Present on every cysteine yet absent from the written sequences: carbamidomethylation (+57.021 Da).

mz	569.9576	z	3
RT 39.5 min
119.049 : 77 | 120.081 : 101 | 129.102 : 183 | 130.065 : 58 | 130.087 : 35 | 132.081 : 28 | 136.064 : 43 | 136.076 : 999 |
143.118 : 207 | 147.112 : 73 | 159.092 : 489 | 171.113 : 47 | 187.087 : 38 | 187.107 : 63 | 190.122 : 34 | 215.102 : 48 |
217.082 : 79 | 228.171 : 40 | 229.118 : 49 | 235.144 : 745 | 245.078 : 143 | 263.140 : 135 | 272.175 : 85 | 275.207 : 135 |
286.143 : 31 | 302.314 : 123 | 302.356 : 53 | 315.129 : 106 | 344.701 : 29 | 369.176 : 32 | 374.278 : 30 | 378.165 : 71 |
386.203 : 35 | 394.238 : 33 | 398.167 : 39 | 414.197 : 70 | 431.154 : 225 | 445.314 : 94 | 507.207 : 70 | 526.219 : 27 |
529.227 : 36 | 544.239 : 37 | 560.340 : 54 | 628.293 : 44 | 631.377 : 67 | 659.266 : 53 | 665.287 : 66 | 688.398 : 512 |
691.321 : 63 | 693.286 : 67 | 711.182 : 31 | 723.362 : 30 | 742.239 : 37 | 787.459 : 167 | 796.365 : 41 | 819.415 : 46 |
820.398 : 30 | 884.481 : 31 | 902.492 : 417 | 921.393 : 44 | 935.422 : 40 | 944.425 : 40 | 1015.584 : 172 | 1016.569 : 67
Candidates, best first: {"YVDEWIDVGADAVKK": "very high"}
Modifications: none; Monoisotopic mass: 1706.8516 Da; Precursor mass error: -0.3 ppm; Intensity explained: 81%; Cleavages seen: 13 of 14
Interpreted peaks:
129.10,y1-18
130.09,y1-17
136.08,immonium Y
143.12,internal AV-28
147.11,y1
159.09,immonium W
171.11,internal AV
187.11,internal VD-28
215.10,internal VD
217.08,internal DE-28
228.17,internal VK
229.12,internal ID
235.14,a2
245.08,internal DE
263.14,b2
275.21,y2
315.13,internal GADA
344.70,y7(2+)
374.28,y3
378.17,b3
394.24,y8(2+)
431.15,internal DEW
445.31,y4
507.21,b4
544.24,internal DEWI
560.34,y5
631.38,y6
665.29,a5
688.40,y7
693.29,b5
723.36,y13(2+)
787.46,y8
884.48,y9-18
902.49,y9
921.39,b7
1015.58,y10

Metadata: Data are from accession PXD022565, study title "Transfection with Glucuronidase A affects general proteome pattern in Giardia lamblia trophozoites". organism=Giardia duodenalis assemblage B. The study tests how stable transfection with a plasmid expressing a foreign gene (E. coli glucuronidase A, GusA, with a puromycin resistance marker) changes the whole proteome of Giardia lamblia WBC6 trophozoites. Untransfected and GusA-transfected trophozoites were compared by label-free shotgun proteomics with three biological replicates each and three repeat injections. Peptides were produced with trypsin as the protease. Instrument = Q Exactive HF; fragmentation = HCD.